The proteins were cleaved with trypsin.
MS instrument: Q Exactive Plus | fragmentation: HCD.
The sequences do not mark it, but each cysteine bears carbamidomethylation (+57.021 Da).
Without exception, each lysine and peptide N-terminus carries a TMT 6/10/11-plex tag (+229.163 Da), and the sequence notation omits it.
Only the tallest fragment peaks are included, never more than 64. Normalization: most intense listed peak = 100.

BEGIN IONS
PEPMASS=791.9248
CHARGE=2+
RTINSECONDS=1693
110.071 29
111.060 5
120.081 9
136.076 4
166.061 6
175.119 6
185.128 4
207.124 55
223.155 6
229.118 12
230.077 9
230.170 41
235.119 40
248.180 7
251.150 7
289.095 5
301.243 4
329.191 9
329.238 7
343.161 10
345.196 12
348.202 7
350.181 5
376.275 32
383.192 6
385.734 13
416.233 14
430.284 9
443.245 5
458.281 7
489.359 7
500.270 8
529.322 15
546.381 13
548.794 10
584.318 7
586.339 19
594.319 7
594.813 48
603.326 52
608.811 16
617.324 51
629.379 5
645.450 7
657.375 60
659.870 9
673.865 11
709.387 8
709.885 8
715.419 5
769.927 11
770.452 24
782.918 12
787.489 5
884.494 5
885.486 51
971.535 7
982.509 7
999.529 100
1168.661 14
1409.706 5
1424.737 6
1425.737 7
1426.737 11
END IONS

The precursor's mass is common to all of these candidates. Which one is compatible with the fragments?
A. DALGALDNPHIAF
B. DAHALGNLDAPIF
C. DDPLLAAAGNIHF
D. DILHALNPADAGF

A = DALGALDNPHIAF.

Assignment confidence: 99%
Ions assigned:
999.53,b8
657.38,b5
207.12,internal PH-CO
885.49,b7
617.32,b10++
230.17,whole tag
235.12,internal PH
110.07,Imm-H
770.45,b6
586.34,b4
608.81,b10-NH3++
529.32,b3
416.23,b2
782.92,p-H2O++
229.12,internal LD
345.20,b1
673.87,b11++
343.16,internal LDN
230.08,internal DN
120.08,Imm-F
709.89,b12++ M+1
709.39,b12++
584.32,y5
348.20,internal PHI
251.15,internal HI
971.54,a8
982.51,b8-NH3
223.16,internal HI-CO
629.38,a5
185.13,internal AL